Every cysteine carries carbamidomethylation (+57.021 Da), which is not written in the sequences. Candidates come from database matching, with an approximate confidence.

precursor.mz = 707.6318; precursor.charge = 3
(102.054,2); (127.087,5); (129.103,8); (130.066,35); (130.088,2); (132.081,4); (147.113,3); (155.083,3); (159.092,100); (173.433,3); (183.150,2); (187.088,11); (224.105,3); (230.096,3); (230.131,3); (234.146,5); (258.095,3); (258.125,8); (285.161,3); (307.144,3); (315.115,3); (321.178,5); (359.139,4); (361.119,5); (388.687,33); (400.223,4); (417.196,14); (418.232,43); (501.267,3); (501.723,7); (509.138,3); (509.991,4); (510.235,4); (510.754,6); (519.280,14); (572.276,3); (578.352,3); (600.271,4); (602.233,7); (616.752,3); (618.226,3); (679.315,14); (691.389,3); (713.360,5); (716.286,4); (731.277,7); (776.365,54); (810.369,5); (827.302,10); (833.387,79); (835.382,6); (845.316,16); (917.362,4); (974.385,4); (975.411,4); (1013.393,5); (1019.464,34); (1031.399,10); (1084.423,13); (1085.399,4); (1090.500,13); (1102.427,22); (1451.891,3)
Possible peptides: {"GGPGSECAEWAWGPCTPSSK": "99%"}
Modifications: only the fixed ones | Formula: C90H129N25O31S2 | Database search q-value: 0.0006 | From protein: Midkine (MDK, P21741) | Residues: 31-50 | Taxon: Homo sapiens
Labelled peaks: 102.054: immonium E, 127.087: int GP-CO, 129.103: y1-H2O, 130.088: y1-NH3, 147.113: y1, 155.083: int GP, 159.092: immonium W, 230.131: int WA-CO, 234.146: y2, 258.125: int WA, 315.115: int GPC, 321.178: y3, 359.139: int PCT, 361.119: int ECA, 388.687: y7++, 400.223: y4-H2O, 417.196: y8++, 418.232: y4, 501.267: y5-H2O, 501.723: y9-NH3++, 510.235: y9++, 519.280: y5, 679.315: y6, 776.365: y7, 827.302: b9-H2O, 833.387: y8, 845.316: b9, 1013.393: b10-H2O, 1019.464: y9, 1031.399: b10, 1084.423: b11-H2O, 1090.500: y10, 1102.427: b11

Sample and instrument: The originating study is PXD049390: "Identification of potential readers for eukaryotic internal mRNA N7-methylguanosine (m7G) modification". The material is from Homo sapiens. Sample conditions: strain: HepG2; material: cell lysate; extract: biotinylated RNA probe streptavidin pull-down; fraction: gel band 08. Protein cleavage by trypsin. Measurements were performed with Orbitrap Fusion Lumos as the instrument.